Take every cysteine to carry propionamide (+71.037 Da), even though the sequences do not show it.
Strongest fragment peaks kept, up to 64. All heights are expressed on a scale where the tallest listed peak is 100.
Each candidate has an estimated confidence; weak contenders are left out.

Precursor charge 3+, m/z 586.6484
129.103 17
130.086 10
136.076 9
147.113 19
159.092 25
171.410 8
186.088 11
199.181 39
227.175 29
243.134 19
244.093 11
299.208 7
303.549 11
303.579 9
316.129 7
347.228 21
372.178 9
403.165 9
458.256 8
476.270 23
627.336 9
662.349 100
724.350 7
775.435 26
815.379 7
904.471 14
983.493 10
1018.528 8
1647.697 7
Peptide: LLLEEAANEIWESIK (0.99)
Modified residues: none | Chemical formula: C80H128N18O26 | Calculated mass: 1756.9247 Da | Precursor error: -0.8 ppm | Matched intensity: 83% | Bond coverage: 8 of 14 | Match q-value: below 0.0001 | Taxon: Bos taurus | Observed mass: 1756.923 Da
Ions assigned:
129.103 17 y1-H2O
130.086 10 y1-NH3
136.076 9 n/a
147.113 19 y1
159.092 25 imm W
171.410 8 n/a
186.088 11 internal-AN
199.181 39 a2
227.175 29 b2
243.134 19 internal-LE
244.093 11 internal-NE
299.208 7 n/a
303.549 11 n/a
303.579 9 n/a
316.129 7 internal-WE
347.228 21 y3
372.178 9 internal-LEE
403.165 9 n/a
458.256 8 y4-H2O
476.270 23 y4
627.336 9 n/a
662.349 100 y5
724.350 7 n/a
775.435 26 y6
815.379 7 n/a
904.471 14 y7
983.493 10 b9
1018.528 8 y8
1647.697 7 n/a

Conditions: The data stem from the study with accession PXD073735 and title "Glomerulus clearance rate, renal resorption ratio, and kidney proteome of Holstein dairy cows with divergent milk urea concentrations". Material from Bos taurus was analysed. Protease used: trypsin. Instrument of acquisition: Q Exactive HF.